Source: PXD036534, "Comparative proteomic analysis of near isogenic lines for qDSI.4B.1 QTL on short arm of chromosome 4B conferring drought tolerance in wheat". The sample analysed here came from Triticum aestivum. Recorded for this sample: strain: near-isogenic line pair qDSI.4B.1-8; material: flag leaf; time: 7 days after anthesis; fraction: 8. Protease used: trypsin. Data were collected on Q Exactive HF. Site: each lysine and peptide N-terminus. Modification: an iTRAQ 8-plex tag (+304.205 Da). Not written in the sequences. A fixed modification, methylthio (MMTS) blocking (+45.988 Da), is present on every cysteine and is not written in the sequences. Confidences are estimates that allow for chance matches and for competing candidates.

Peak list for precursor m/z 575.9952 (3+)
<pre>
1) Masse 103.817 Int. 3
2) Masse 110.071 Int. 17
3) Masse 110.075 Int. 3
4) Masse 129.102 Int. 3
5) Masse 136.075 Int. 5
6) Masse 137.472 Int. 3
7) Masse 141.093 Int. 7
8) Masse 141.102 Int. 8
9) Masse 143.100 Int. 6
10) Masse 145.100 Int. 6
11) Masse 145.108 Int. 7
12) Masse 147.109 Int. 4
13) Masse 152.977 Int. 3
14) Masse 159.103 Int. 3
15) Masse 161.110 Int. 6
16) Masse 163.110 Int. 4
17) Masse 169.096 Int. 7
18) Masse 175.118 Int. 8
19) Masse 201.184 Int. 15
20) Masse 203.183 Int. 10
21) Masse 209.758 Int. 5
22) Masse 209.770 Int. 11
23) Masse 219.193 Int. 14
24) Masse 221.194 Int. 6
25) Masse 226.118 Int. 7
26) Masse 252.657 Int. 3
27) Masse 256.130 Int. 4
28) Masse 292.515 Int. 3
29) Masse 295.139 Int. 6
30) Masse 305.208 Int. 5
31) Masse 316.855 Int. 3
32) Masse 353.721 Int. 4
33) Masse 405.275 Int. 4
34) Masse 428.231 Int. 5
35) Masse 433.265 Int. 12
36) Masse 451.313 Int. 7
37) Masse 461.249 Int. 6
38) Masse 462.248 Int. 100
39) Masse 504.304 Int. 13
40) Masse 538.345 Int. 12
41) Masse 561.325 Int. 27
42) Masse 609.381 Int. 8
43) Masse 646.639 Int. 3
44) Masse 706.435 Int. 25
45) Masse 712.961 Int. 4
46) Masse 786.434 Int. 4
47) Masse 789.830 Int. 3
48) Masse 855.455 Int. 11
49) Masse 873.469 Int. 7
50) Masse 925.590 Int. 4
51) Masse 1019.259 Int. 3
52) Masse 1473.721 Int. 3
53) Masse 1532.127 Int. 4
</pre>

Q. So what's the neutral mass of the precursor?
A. The m/z less the proton mass (1.00728), all multiplied by 3, is 1724.964 Da.

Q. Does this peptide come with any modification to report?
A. No, none to report.

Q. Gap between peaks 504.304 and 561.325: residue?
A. The match is glycine (G): gap 57.021, residue mass 57.021.

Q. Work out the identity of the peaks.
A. y1 = 451.313; y2 = 538.345; y3 = 609.381; y4 = 706.435; y4 2+ = 353.721; b2 = 433.265; b3 = 504.304; b4 = 561.325; b6 = 786.434; b7 = 873.469; b7-H2O = 855.455; a2 = 405.275; internal AGP = 226.118; tag ion = 305.208

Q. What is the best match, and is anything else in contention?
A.
1. GAAGPQSFPASK (prob. 0.99)

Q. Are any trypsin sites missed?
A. No.